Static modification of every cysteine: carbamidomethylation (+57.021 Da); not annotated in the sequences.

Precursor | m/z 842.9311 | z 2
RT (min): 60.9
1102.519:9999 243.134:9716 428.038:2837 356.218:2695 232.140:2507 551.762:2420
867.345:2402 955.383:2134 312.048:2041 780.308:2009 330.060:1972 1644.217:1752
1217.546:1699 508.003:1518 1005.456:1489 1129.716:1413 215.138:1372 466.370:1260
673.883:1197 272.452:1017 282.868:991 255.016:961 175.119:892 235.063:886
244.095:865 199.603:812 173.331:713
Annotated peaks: y1 at 175.12 | y2 at 232.14 | y9 at 1005.46 | y10 at 1102.52 | y10++ at 551.76 | b2 at 243.13 | b3 at 356.22 | a2 at 215.14
Peptide: LELINPPEDAFVDGR
Estimated confidence: 90%
Formula: C75H117N19O25
Bonds covered: 6 of 14
Neutral mass: 1683.848 Da
Residues whose order the peaks leave open: L1-E2, I4-N5, P7-D13

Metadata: Phosphopeptide enrichment by HAMMOC; proteomics LC-MS/MS processed with MaxQuant. Digested with trypsin.